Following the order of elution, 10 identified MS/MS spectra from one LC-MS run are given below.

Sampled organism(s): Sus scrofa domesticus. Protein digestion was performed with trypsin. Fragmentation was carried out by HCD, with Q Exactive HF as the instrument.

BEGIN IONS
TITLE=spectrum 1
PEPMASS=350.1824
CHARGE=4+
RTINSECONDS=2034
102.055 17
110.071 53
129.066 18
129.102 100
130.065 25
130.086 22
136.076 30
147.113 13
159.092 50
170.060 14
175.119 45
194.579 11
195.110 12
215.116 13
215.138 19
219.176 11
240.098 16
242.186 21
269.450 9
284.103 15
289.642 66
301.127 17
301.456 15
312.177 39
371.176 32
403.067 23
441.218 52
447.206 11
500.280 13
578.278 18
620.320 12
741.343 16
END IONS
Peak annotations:
- 175.119: y1
- 312.177: y2
- 441.218: y3
- 578.278: y4
- 289.642: y4^2+
- 741.343: y5
- 371.176: y5^2+
- 242.186: b2
- 301.127: int(YH)
- 102.055: Imm-E
- 110.071: Imm-H
- 136.076: Imm-Y
- 159.092: Imm-W
Proposed sequence: KLQTWYHEHR
Est. probability: 0.99
Monoisotopic mass: 1396.7000 Da; Matched intensity: 55%

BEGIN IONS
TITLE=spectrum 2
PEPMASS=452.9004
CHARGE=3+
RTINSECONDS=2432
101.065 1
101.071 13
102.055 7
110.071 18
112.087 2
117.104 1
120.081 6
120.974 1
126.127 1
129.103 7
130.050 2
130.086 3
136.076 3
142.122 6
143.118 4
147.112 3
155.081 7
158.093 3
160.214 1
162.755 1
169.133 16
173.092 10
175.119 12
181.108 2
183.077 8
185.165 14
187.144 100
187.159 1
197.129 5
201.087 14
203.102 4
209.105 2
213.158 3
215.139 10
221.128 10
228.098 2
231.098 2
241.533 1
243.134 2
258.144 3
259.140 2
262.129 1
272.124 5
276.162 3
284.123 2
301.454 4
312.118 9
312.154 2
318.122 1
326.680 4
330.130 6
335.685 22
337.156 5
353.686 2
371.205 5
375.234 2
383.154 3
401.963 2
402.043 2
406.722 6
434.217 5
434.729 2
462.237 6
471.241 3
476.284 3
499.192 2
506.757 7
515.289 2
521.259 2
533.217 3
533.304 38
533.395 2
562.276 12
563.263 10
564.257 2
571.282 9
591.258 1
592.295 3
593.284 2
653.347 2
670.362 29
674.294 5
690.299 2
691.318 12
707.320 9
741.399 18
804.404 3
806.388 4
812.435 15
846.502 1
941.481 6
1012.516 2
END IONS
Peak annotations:
- 175.119: y1
- 276.162: y2
- 375.234: y3
- 476.284: y4
- 533.304: y5
- 670.362: y6
- 335.685: y6^2+
- 741.399: y7
- 371.205: y7^2+
- 812.435: y8
- 406.722: y8^2+
- 941.481: y9
- 471.241: y9^2+
- 1012.516: y10
- 506.757: y10^2+
- 571.282: y11^2+
- 215.139: b2
- 158.093: y1-17
- 259.140: y2-17
- 515.289: y5-18
- 326.680: y6-18^2+
- 462.237: y9-18^2+
- 562.276: y11-18^2+
- 197.129: b2-18
- 187.144: a2
- 173.092: int(EA-28)
- 181.108: int(AH-28)
- 183.077: int(EA-18)
- 201.087: int(EA)
- 209.105: int(AH)
- 243.134: int(IE)
- 258.144: int(GTV)
- 272.124: int(AEA)
- 312.118: int(EAE-18)
- 330.130: int(EAE)
- 102.055: Imm-E
- 110.071: Imm-H
- 112.087: Imm-R-17
Proposed sequence: TIEAEAAHGTVTR at M+1
Est. probability: 0.90
Monoisotopic mass: 1354.6841 Da; Matched intensity: 66%
Another precursor seems to contribute: VLQEVC[Carbamidomethyl]R, charge 2, m/z 452.24; its peaks: b2 213.158, y3 434.217, y4 563.263, y5 691.318, y6 804.404

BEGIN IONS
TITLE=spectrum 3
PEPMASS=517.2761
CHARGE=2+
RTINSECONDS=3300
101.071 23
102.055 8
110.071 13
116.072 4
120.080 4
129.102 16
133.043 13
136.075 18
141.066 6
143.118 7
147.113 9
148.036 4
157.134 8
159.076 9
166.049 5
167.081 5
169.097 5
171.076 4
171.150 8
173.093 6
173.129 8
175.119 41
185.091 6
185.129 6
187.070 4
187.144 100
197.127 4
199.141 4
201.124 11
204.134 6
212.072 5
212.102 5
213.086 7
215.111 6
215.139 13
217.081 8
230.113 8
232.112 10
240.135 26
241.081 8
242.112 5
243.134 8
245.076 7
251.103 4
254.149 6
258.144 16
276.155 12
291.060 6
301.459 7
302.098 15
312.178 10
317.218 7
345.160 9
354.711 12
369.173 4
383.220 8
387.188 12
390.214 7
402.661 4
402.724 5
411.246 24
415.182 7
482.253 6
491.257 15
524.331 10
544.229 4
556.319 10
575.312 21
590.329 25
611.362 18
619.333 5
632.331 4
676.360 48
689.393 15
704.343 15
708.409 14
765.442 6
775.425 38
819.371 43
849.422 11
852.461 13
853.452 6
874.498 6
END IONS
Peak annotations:
- 175.119: y1
- 390.214: y4
- 491.257: y5
- 590.329: y6
- 689.393: y7
- 849.422: y8
- 185.129: b2
- 345.160: b3
- 157.134: a2
- 133.043: Imm-C(cam)
Proposed sequence: ALC[Carbamidomethyl]VVTGASR
Est. probability: 0.90
Monoisotopic mass: 1032.5386 Da; Matched intensity: 15%

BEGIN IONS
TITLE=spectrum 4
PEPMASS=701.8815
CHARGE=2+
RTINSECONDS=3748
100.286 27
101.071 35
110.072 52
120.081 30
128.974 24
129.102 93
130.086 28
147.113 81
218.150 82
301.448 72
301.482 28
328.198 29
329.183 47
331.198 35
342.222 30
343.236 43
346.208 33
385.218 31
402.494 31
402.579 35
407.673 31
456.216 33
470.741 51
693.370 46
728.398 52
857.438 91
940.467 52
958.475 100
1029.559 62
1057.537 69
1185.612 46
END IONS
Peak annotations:
- 147.113: y1
- 218.150: y2
- 346.208: y3
- 385.218: b3
- 728.398: b6
- 857.438: b7
- 958.475: b8
- 1185.612: b10
- 129.102: y1-18
- 130.086: y1-17
- 328.198: y3-18
- 329.183: y3-17
- 940.467: b8-18
- 470.741: b8-18^2+
- 693.370: p-17^2+
- 101.071: Imm-Q
Proposed sequence: RLDTLEETVQAK
Est. probability: 0.99
Monoisotopic mass: 1401.7464 Da; Matched intensity: 60%

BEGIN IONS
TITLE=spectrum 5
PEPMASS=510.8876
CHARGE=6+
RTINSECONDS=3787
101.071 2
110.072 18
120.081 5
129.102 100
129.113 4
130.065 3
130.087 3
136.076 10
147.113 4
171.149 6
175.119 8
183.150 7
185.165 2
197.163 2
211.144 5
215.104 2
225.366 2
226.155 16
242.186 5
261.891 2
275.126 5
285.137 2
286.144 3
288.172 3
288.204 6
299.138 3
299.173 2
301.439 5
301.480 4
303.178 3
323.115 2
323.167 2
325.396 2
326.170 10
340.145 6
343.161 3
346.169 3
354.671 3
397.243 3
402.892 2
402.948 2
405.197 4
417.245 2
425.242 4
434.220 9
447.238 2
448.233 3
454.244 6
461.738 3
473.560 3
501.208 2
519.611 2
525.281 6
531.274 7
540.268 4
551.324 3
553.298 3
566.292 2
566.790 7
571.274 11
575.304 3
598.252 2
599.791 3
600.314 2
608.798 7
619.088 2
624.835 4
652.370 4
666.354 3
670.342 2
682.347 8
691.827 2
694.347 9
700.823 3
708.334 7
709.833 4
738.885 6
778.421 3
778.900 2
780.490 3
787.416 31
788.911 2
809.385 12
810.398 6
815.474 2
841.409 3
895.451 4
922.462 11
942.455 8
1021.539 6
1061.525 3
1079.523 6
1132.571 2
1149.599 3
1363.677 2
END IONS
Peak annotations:
- 175.119: y1
- 434.220: y3
- 571.274: y4
- 286.144: y4^2+
- 670.342: y5
- 895.451: y8
- 448.233: y8^2+
- 285.137: b2
- 501.208: b4
- 110.072: Imm-H
- 120.081: Imm-F
- 129.113: Imm-R
- 136.076: Imm-Y
Proposed sequence: FHTDYGC[Carbamidomethyl]DVEHGSVC[Carbamidomethyl]TYHPGAVHC[Carbamidomethyl]VR
Est. probability: 0.90
Monoisotopic mass: 3059.2861 Da; Matched intensity: 15%

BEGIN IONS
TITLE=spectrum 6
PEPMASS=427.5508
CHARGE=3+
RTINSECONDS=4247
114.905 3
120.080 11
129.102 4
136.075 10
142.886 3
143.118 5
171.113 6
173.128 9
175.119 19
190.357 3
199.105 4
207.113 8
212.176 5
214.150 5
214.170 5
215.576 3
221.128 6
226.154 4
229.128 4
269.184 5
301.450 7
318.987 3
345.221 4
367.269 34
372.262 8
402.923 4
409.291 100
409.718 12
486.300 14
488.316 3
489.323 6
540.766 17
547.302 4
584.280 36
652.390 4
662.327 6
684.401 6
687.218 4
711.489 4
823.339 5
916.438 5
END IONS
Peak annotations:
- 175.119: y1
- 345.221: y3
- 547.302: y5
- 662.327: y6
- 409.718: y7^2+
- 540.766: y9^2+
- 584.280: y10^2+
- 229.128: y2-17
- 916.438: y8-17
- 173.128: a2
- 120.080: Imm-F
Proposed sequence: LSFDRDAMVAR
Est. probability: 0.99
Monoisotopic mass: 1279.6343 Da; Matched intensity: 31%

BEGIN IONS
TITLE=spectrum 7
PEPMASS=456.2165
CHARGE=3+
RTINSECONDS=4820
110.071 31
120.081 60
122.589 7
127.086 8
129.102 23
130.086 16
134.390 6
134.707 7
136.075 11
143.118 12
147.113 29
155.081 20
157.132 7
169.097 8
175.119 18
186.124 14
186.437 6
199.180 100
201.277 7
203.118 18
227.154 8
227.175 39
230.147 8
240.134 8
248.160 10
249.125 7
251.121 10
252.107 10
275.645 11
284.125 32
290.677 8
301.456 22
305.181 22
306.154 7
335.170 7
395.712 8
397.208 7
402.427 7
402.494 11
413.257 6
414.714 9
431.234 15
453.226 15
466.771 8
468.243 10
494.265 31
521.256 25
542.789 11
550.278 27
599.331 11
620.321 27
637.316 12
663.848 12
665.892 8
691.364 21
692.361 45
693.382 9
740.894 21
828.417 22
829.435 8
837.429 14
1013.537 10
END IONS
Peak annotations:
- 175.119: y1
- 306.154: y2
- 453.226: y3
- 550.278: y4
- 275.645: y4^2+
- 637.316: y5
- 837.429: y7
- 251.121: a2
- 110.071: Imm-H
- 120.081: Imm-F
Proposed sequence: FMNHSISPFMR
Est. probability: 0.99
Monoisotopic mass: 1365.6322 Da; Matched intensity: 20%

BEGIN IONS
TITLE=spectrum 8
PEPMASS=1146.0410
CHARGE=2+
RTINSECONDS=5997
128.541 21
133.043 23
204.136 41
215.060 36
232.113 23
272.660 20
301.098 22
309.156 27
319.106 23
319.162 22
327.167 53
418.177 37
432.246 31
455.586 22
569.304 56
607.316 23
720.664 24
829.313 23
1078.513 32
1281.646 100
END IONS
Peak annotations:
- 204.136: y2
- 319.162: y3
- 432.246: y4
- 569.304: y5
- 1281.646: y12
- 418.177: b4
- 301.098: int(GTC[Carbamidomethyl]-18)
- 319.106: int(GTC[Carbamidomethyl])
- 327.167: int(PAGT)
- 133.043: Imm-C(cam)
Proposed sequence: VGTC[Carbamidomethyl]VSEGGYPAGTLSWHLDGK
Est. probability: 0.90
Monoisotopic mass: 2290.0688 Da; Matched intensity: 62%

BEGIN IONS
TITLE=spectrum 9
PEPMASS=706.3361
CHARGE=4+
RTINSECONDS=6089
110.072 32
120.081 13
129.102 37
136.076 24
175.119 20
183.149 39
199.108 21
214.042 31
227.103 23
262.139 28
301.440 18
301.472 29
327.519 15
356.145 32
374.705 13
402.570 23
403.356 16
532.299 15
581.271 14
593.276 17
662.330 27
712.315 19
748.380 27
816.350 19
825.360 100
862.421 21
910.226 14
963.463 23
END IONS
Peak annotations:
- 262.139: y2
- 712.315: y12^2+
- 825.360: y14^2+
- 748.380: b6
- 374.705: b6^2+
- 862.421: b7
- 963.463: b8
- 129.102: y1-18
- 816.350: y14-18^2+
- 356.145: int(PEE)
- 136.076: Imm-Y
Proposed sequence: KLDDYLNTPLPEEIDTSTREDDDK
Est. probability: 0.90
Monoisotopic mass: 2821.3141 Da; Matched intensity: 48%

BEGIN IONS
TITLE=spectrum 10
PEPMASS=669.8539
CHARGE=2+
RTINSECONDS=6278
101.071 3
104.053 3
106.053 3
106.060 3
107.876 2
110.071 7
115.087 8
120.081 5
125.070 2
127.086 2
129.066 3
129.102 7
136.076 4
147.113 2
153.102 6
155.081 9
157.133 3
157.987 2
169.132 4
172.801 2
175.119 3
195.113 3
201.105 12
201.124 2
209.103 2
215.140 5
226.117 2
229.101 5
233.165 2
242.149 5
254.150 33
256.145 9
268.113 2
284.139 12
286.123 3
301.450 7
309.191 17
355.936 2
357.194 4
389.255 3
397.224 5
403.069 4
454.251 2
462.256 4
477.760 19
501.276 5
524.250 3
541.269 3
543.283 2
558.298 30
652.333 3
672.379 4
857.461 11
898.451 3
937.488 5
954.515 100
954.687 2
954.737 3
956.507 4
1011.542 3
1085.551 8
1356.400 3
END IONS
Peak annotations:
- 175.119: y1
- 501.276: y4
- 558.298: y5
- 857.461: y7
- 954.515: y8
- 477.760: y8^2+
- 1085.551: y9
- 543.283: y9^2+
- 254.150: b3
- 541.269: y5-17
- 937.488: y8-17
- 129.102: a2
- 127.086: int(GP-28)
- 155.081: int(GP)
- 201.105: int(PM-28)
- 226.117: int(PQ)
- 229.101: int(PM)
- 256.145: int(PW-28)
- 284.139: int(PW)
- 286.123: int(GPM)
- 357.194: int(WLG)
- 397.224: int(PWL)
- 101.071: Imm-Q
- 104.053: Imm-M
Proposed sequence: VGPMPWLGPQTR
Est. probability: 0.99
Monoisotopic mass: 1337.6914 Da; Matched intensity: 67%; Source protein: Ferrochelatase (FECH, D0G7F9); Protein positions: 303-314